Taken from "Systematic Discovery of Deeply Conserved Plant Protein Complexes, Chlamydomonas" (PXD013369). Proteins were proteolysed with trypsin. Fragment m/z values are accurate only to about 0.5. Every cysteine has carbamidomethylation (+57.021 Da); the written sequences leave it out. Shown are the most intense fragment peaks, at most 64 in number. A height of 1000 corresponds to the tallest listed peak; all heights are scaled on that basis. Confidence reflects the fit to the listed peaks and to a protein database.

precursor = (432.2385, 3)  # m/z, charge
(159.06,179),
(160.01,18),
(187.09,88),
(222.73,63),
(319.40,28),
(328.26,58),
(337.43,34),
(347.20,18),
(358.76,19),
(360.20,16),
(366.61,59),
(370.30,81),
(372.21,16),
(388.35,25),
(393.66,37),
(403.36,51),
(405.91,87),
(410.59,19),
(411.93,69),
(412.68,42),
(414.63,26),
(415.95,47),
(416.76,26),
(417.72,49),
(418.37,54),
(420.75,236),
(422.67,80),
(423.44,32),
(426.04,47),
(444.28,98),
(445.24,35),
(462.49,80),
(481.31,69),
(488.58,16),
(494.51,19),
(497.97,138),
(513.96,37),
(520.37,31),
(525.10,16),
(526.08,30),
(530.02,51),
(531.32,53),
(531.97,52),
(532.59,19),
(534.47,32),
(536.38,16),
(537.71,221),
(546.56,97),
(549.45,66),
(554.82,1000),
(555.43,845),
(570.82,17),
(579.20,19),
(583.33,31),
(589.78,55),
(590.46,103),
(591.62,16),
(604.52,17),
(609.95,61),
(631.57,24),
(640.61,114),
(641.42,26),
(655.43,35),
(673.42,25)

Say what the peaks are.
673.42 is y5 | 405.91 is y6²⁺ +H | 497.97 is y8²⁺ +AL | 554.82 is y9²⁺ +N | 370.30 is y9³⁺ | 187.09 is b2 +SV | 420.75 is b8-H2O²⁺ | 159.06 is a2

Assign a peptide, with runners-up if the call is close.
SVNALHHVYVR (prob. 99%)